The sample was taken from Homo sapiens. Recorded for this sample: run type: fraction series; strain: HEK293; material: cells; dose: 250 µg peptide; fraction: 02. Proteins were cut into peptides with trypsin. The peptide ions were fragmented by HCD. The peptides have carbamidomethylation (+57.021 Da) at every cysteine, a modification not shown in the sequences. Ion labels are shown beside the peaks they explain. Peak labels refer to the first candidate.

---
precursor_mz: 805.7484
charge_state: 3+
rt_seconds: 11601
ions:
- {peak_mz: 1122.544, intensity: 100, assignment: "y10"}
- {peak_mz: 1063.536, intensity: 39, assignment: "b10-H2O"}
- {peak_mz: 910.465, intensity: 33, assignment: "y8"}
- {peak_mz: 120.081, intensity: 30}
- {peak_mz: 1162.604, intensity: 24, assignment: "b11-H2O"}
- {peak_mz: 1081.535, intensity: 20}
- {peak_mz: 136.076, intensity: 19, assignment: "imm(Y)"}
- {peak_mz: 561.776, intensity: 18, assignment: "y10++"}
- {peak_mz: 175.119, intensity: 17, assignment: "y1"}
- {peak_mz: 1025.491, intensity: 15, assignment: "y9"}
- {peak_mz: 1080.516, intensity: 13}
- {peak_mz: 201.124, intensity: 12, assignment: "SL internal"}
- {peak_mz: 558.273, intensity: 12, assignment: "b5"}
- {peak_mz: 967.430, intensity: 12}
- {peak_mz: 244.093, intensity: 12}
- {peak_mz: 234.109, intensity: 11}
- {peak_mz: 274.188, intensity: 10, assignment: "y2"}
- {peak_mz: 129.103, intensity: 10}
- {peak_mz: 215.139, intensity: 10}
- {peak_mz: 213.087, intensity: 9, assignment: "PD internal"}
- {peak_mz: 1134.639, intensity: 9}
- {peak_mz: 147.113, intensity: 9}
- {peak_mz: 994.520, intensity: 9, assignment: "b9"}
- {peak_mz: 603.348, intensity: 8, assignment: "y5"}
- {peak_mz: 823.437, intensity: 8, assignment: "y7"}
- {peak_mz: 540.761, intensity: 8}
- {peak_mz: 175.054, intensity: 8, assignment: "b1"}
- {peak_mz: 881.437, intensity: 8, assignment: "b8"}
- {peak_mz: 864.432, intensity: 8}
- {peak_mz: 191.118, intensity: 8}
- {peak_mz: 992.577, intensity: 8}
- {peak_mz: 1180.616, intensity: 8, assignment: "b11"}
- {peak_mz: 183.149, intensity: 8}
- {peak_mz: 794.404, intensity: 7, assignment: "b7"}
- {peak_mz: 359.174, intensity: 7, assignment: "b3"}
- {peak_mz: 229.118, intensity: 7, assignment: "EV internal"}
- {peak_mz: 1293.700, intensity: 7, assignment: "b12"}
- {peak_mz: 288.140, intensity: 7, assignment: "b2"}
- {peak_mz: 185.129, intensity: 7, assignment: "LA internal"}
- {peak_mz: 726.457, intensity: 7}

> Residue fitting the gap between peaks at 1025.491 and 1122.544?
The match is proline (P): gap 97.053, residue mass 97.053.

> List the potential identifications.
[Carbamyl]-MLAQAVHSLSVIPDSGYISEVR
Confidence: high, 99%

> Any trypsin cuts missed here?
None.

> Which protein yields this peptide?
TNF receptor-associated factor 6 (TRAF6, Q9Y4K3), residues 272 to 293.

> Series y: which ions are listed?
y1, y2, y5, y7, y8, y9 and y10.

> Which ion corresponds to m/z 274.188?
Ion: y2. m/z: 274.188. Corresponds to the last 2 residues (VR), charge 1+.